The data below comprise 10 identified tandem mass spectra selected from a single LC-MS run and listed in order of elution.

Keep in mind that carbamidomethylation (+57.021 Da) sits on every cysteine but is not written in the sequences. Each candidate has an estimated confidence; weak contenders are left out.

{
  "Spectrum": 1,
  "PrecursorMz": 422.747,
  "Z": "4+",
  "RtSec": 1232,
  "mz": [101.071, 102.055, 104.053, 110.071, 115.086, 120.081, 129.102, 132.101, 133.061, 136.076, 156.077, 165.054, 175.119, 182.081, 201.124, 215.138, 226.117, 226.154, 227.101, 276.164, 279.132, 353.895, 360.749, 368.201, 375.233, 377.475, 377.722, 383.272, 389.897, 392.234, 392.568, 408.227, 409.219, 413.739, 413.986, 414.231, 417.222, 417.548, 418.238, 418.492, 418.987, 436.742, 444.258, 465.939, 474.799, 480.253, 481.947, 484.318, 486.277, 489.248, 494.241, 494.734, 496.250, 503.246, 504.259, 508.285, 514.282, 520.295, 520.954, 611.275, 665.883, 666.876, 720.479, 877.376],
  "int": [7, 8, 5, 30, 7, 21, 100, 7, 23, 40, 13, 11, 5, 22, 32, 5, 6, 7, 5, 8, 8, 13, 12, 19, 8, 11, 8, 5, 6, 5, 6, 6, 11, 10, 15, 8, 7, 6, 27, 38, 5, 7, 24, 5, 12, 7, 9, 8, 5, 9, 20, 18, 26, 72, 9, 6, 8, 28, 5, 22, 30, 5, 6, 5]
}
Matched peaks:
ion	m/z
imm(Y)	136.076
prec-17(4+)+i	418.492
y11(2+)	665.883
y13(3+)	520.295
prec-17(4+)	418.238
y4	496.250
y11(3+)	444.258
y1	182.081
y5	611.275
b8(2+)	474.799
y3	409.219
y12(3+)	481.947
b2-18	226.117
b2-17	227.101
Peptide candidates:
1. KDLPKRIPKDSARY selected as M+1 (0.99)
Chemical formula: C75H127N23O21
Backbone bonds with an ion: 8 of 13
From protein: Twinfilin-1 (TWF1, Q12792)

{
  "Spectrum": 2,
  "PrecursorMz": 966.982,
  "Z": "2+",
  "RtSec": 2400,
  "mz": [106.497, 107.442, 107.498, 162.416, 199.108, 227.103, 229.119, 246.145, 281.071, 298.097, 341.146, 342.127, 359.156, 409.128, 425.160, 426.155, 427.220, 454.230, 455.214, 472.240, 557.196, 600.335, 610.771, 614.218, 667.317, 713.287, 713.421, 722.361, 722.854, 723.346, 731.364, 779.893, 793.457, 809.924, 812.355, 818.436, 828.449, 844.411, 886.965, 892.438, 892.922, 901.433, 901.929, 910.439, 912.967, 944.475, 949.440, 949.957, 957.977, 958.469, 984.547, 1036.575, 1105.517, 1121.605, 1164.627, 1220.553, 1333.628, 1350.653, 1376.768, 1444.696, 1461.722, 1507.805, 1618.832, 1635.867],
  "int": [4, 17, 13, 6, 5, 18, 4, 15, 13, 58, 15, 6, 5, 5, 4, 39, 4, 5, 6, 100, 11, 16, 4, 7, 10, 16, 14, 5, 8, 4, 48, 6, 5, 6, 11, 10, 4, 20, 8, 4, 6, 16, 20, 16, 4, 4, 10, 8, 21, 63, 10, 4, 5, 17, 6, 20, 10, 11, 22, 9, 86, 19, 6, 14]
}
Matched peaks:
ion	m/z
y4	472.240
b12	1461.722
prec-17(2+)	958.469
b2	298.097
b12(2+)	731.364
b3	426.155
y12	1376.768
prec-18(2+)	957.977
b15(2+)+i	901.929
b10	1220.553
b14(2+)	844.411
y13	1507.805
int. PE	227.103
y9	1121.605
b15(2+)	901.433
y5	600.335
b6	713.287
y2	246.145
int. PEN	341.146
y14	1635.867
y6	713.421
b4	557.196
b7	812.355
b11(2+)	667.317
b11	1333.628
y8	984.547
y14(2+)	818.436
b12-17	1444.696
b12-17(2+)	722.854
y15(2+)	886.965
b5	614.218
y14-17(2+)	809.924
y14-17	1618.832
b13(2+)	779.893
b15-17(2+)	892.922
y4-17	455.214
b3-17	409.128
b9	1105.517
int. PE-28	199.108
y4-18	454.230
b12-18(2+)	722.361
b10(2+)	610.771
y7	828.449
y2-17	229.119
Peptide candidates:
1. CHQMGVVHRDLKPENL (0.99)
Chemical formula: C81H133N27O24S2
Backbone bonds with an ion: 15 of 15

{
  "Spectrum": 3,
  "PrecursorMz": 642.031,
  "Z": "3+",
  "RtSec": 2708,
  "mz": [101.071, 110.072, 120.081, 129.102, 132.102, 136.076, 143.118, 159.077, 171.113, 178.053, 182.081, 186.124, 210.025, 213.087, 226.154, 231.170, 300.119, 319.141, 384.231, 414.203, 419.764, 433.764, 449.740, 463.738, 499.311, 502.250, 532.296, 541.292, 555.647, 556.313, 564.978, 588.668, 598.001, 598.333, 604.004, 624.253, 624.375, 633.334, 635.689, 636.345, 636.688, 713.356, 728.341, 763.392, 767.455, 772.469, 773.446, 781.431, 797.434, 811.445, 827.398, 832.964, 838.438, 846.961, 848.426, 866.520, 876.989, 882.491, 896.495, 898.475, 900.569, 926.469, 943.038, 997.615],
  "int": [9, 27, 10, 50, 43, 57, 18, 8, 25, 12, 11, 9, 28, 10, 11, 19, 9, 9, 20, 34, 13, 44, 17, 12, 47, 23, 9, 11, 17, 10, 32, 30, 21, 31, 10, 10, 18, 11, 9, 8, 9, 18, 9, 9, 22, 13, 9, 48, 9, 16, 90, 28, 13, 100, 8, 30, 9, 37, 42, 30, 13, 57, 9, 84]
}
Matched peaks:
ion	m/z
b15(2+)	846.961
b7	827.398
y9	997.615
b8	926.469
y9(2+)	499.311
y1	132.102
b16(2+)	896.495
b7(2+)	414.203
a8	898.475
b2	171.113
y2	231.170
a2	143.118
b6	713.356
b14(2+)	811.445
y7	772.469
y8	900.569
b8(2+)	463.738
b11(2+)	633.334
int. PK	226.154
imm(Q)	101.071
y15(2+)	876.989
prec-18(3+)	635.689
Peptide candidates:
1. VAQREENVPKNRSLAVL selected as M+1 (0.99)
Chemical formula: C82H143N27O26
Backbone bonds with an ion: 10 of 16
From protein: Receptor-type tyrosine-protein phosphatase N2 (PTPRN2, Q92932)

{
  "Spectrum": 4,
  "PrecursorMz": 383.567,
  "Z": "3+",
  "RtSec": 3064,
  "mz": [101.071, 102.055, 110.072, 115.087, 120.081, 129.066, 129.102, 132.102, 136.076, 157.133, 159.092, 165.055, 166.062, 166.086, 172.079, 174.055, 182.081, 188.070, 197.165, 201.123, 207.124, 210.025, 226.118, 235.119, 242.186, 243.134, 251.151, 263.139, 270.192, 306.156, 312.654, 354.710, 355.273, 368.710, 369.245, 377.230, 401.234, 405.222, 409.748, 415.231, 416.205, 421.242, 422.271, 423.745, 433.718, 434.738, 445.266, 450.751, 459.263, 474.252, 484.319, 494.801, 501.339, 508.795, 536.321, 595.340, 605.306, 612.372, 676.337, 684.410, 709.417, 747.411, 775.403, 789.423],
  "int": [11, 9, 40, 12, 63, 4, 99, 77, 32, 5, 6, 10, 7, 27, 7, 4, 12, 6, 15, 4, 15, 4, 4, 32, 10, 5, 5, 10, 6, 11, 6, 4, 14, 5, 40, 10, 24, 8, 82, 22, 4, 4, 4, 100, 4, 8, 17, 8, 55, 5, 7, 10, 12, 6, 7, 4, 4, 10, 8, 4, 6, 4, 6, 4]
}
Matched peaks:
ion	m/z
b7(2+)	423.745
y1	132.102
b8(2+)	459.263
imm(H)	110.072
b7-17(2+)	415.231
b3	355.273
int. PHA	306.156
imm(Q)	101.071
b5	612.372
prec-18(3+)	377.230
b2	242.186
imm(E)	102.055
b8-17(2+)	450.751
int. PHAV	405.222
b4	484.319
y5	536.321
b6	709.417
b9(2+)	508.795
y7-18	775.403
b5-17	595.340
Peptide candidates:
1. KILEQPHAVL selected as M+1 (0.99)
Chemical formula: C53H90N14O14
Backbone bonds with an ion: 8 of 9
From protein: Ubiquitin carboxyl-terminal hydrolase CYLD (CYLD, Q9NQC7)

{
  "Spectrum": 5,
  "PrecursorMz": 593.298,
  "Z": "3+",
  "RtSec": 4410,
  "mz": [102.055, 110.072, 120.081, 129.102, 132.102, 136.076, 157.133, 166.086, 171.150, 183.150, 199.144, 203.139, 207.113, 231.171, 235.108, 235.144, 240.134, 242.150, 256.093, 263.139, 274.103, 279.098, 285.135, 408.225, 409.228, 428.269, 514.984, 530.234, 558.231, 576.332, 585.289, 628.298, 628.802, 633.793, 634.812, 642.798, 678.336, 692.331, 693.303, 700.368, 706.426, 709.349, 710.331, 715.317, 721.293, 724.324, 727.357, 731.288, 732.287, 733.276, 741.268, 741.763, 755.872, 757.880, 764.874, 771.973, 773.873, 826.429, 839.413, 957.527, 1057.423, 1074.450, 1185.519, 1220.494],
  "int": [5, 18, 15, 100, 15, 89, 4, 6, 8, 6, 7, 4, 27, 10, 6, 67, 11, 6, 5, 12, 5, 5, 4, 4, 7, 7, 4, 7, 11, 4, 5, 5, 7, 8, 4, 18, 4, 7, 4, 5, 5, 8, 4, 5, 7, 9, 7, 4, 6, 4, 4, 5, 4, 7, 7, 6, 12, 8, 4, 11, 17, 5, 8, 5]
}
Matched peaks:
ion	m/z
imm(Y)	136.076
a2	235.144
imm(H)	110.072
imm(F)	120.081
y1	132.102
b2	263.139
y9	957.527
y2	231.171
b13(2+)	724.324
y14(2+)	757.880
imm(E)	102.055
int. DSA	274.103
int. PDTGEK	628.298
y13(2+)	700.368
int. DSA-18	256.093
b13-18(2+)	715.317
y15(2+)	839.413
Peptide candidates:
1. VYDSAFHPDTGEKVVL selected as M+1 (0.90)
Chemical formula: C81H121N19O26
Backbone bonds with an ion: 7 of 15
From protein: Sideroflexin-3 (SFXN3, Q9BWM7)

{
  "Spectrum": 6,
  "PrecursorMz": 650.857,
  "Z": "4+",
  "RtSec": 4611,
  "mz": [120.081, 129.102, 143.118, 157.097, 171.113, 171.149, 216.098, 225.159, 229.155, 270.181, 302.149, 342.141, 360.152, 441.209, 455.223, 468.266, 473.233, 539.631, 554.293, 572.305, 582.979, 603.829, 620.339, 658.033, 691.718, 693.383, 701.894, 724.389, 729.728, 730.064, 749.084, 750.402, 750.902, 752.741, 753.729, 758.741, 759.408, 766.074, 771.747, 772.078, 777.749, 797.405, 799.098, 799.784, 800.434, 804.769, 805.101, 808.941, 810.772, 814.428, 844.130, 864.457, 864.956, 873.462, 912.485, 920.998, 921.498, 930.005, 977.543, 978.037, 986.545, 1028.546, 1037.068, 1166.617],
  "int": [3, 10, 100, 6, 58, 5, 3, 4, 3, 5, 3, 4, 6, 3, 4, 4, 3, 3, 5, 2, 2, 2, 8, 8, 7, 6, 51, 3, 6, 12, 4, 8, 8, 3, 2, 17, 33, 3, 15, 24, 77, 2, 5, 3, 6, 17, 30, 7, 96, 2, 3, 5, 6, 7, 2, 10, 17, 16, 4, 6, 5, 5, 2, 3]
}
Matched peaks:
ion	m/z
a2	143.118
y21(3+)	810.772
y20(3+)	777.749
b2	171.113
y11(2+)	701.894
y12(2+)	759.408
y15-17(2+)	921.498
y19(3+)	758.741
y15(2+)	930.005
y18(3+)+i	730.064
int. VG-28	129.102
y15-18(2+)	920.998
y16(3+)	658.033
y15(3+)	620.339
y13(2+)	808.941
y14(2+)	873.462
y17(3+)	691.718
int. VG	157.097
y18(3+)	729.728
y14-17(2+)	864.956
y16-17(2+)	978.037
y11-17(2+)	693.383
int. GSNT	360.152
y13-17(2+)	800.434
y16(2+)	986.545
y14-18(2+)	864.457
b3	270.181
y16-18(2+)	977.543
y11(3+)	468.266
y7-17(2+)	473.233
y2	302.149
int. NT	216.098
y13(3+)	539.631
y17(2+)	1037.068
Peptide candidates:
1. AVVGSNTIIEVN[Deamidated]GKRVRGRQYPW (0.98)
Chemical formula: C115H186N36O33
Backbone bonds with an ion: 12 of 22
From protein: Septin-7 (SEPTIN7, Q16181)

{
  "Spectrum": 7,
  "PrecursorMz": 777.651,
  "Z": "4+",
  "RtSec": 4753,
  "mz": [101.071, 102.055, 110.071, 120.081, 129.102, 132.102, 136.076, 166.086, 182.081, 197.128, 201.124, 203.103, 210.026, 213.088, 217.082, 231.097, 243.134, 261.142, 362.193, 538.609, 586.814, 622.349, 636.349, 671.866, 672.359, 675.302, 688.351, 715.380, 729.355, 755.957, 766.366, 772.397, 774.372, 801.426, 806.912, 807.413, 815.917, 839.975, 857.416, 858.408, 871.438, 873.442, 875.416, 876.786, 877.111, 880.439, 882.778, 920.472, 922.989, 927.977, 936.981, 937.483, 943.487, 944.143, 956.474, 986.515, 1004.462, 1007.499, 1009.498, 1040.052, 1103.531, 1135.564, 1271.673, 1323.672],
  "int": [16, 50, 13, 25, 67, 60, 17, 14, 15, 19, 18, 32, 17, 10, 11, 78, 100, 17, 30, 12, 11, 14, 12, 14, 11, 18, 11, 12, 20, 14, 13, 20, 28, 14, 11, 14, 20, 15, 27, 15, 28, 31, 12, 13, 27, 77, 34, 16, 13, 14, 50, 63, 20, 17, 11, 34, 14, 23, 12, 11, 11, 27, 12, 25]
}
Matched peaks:
ion	m/z
y2-18	243.134
int. TE	231.097
b16(2+)	880.439
b17(2+)+i	937.483
y1	132.102
imm(E)	102.055
b17(2+)	936.981
b24(3+)	882.778
b18(2+)	986.515
int. TE-28	203.103
y3	362.193
b16-18(2+)	871.438
y10	1135.564
b24(2+)	1323.672
y9	1007.499
b14(2+)	772.397
b15(2+)	815.917
b2	201.124
y2	261.142
y8	920.472
imm(Q)	101.071
b17-18(2+)	927.977
b15-17(2+)	807.413
b7	801.426
b12(2+)	671.866
b11(2+)	636.349
b13(2+)	715.380
b11	1271.673
int. SE	217.082
b10(2+)	586.814
b6	688.351
b15-18(2+)	806.912
int. TE-18	213.088
Peptide candidates:
1. LSKTEELNKEVASNSELVQSSRSEVTEL selected as M+1 (0.99)
Chemical formula: C129H220N36O52
Backbone bonds with an ion: 18 of 27
From protein: Keratin, type I cytoskeletal 16 (KRT16, P08779)

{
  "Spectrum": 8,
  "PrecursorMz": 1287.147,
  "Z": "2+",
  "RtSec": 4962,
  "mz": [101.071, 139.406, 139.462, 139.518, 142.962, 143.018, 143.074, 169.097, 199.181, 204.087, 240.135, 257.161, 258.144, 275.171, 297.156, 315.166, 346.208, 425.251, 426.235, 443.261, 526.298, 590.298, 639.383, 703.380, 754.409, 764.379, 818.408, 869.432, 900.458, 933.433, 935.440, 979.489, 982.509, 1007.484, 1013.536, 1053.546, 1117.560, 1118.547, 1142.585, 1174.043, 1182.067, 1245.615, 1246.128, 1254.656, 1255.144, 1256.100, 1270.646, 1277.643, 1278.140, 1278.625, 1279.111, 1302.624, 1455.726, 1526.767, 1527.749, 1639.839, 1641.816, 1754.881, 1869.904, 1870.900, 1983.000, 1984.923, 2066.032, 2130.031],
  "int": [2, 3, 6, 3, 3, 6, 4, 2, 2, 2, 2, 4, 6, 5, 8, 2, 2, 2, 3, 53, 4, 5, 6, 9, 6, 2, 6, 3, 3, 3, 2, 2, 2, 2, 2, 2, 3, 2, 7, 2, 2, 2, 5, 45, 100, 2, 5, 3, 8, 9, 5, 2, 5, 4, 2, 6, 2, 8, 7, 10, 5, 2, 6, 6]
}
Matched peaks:
ion	m/z
y4	443.261
b16+i	1870.900
y6	703.380
int. PAQ	297.156
b15	1754.881
prec-17(2+)	1278.140
b9	1142.585
b16	1869.904
b18	2130.031
b14	1639.839
y7	818.408
y2-17	258.144
y6-64	639.383
y7-64	754.409
b18-64	2066.032
b10	1270.646
y5	590.298
y2	275.171
b12	1455.726
b17	1983.000
y5-64	526.298
b13	1526.767
y2-18	257.161
b7	900.458
prec-18(2+)	1277.643
y10	1117.560
y8	933.433
b15-17(2+)	869.432
y4-17	426.235
b8	1013.536
y11	1245.615
y4-18	425.251
y3	346.208
y12	1302.624
a2	199.181
imm(Q)	101.071
b16(2+)	935.440
Peptide candidates:
1. LIEMEQRLEQGQAIDDLM[Oxidation]PAQK selected as M+1 (0.99)
Chemical formula: C108H182N30O38S2
Backbone bonds with an ion: 14 of 21
From protein: Creatine kinase B-type (CKB, P12277)

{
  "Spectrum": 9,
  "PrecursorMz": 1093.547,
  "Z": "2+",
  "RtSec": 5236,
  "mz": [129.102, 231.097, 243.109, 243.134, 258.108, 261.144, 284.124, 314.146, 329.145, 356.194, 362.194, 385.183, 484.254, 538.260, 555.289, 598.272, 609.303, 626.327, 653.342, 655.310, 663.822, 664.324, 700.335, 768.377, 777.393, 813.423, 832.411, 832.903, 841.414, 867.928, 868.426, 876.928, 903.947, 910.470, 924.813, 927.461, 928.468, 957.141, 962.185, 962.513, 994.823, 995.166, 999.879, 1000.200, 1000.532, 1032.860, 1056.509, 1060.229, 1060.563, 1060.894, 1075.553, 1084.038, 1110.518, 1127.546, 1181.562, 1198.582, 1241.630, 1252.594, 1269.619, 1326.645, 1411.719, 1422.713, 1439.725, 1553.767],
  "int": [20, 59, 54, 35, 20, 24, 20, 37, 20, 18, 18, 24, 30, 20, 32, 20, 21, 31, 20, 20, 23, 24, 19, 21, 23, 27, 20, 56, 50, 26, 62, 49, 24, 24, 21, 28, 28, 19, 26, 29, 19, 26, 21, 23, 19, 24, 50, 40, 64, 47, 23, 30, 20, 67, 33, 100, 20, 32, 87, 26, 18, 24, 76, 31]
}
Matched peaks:
ion	m/z
b11	1198.582
b12	1269.619
b14	1439.725
b10	1127.546
b17-17(2+)	868.426
int. TE	231.097
b16-17(2+)	832.903
int. NQ	243.109
b16(2+)	841.414
b9	1056.509
b17(2+)	876.928
int. NQA	314.146
y2-18	243.134
b11-17	1181.562
b12-17	1252.594
b15	1553.767
prec-18(2+)	1084.038
b8+i	928.468
b8	927.461
b7	813.423
b17-18(2+)	867.928
b13	1326.645
y2	261.144
b18-17(2+)	903.947
b13(2+)+i	664.324
b14-17	1422.713
int. NQAA	385.183
b13(2+)	663.822
b15(2+)	777.393
b15-18(2+)	768.377
a12	1241.630
b16-18(2+)	832.411
b10-17	1110.518
b2	258.108
b13-17(2+)	655.310
b3	329.145
b6	700.335
y3	362.194
int. LNQ	356.194
Peptide candidates:
1. QEAQSRLNEAAAGLNQAATEL selected as M+1 (0.99)
Chemical formula: C89H149N29O35
Backbone bonds with an ion: 16 of 20
From protein: Talin-1 (TLN1, Q9Y490)

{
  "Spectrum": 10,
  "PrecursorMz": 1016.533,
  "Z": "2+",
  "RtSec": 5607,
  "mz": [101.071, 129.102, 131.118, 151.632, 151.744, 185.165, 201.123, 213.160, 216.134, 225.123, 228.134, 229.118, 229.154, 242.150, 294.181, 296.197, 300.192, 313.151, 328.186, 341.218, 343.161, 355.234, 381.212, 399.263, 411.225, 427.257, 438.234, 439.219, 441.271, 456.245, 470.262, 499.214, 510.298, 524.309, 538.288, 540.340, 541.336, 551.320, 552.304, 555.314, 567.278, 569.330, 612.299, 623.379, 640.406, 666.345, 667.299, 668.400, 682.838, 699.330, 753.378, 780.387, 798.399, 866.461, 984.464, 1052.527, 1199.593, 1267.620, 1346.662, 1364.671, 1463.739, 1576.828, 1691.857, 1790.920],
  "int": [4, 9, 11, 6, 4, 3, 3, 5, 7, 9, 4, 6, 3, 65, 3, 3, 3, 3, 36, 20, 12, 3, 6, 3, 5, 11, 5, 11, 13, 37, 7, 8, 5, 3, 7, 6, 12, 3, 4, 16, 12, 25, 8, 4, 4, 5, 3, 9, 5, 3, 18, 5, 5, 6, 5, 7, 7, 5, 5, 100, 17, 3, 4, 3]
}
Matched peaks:
ion	m/z
y13	1364.671
b2	242.150
b4	456.245
int. VDI	328.186
b5	569.330
b3	341.218
y7	753.378
y14	1463.739
a5	541.336
y5	567.278
int. QVD	343.161
b4-17	439.219
int. VDIV	427.257
b6	668.400
b2-17	225.123
int. PSQGEI	612.299
int. PSQGE	499.214
y10	1052.527
int. SK	216.134
int. DI	229.118
y8	866.461
y3	381.212
y6	666.345
int. IV	213.160
y13-18	1346.662
b4-18	438.234
y13(2+)	682.838
y12	1267.620
int. QV	228.134
y16	1691.857
imm(Q)	101.071
b5-17	552.304
a6	640.406
y2	294.181
y15	1576.828
y17	1790.920
b5-18	551.320
int. ISV	300.192
int. IS	201.123
int. PSQ	313.151
int. IV-28	185.165
Peptide candidates:
1. LQVDIVPSQGEISVGESKF (0.99)
Chemical formula: C90H146N22O31
Backbone bonds with an ion: 13 of 18
From protein: Neural cell adhesion molecule 1 (NCAM1, P13591)

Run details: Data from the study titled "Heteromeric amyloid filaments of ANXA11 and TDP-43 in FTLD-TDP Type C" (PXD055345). The sample derives from Homo sapiens. The sample: material: prefrontal cortex, sarkosyl-insoluble filament extract; clinical group: FTLD-TDP type C; extract: sarkosyl-insoluble, chymotrypsin digest; fraction: 3. The protease used was chymotrypsin. Setup: Q Exactive Plus, HCD.